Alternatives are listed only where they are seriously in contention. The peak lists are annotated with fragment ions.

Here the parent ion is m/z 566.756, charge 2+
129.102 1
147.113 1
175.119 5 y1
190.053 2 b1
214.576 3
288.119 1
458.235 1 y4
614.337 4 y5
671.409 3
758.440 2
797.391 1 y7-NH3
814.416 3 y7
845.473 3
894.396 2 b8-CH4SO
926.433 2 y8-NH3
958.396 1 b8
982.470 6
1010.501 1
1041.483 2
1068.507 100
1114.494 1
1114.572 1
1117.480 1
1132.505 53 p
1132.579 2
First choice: [Acetyl]-M[Oxidation]EAERGPER
Confidence: probable
PTMs: acetylation on the N-terminus and oxidation on M1; Formula: C44H73N15O18S; Monoisotopic mass: 1131.4979 Da; Bond coverage: 5 of 8; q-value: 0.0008; Taxon: Homo sapiens

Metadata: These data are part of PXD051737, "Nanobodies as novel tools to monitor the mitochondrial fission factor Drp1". This sample is of Homo sapiens origin. Digestion enzyme: trypsin. Data were collected on Q Exactive HF. The software merged each recognised isotope cluster into one peak at charge 1.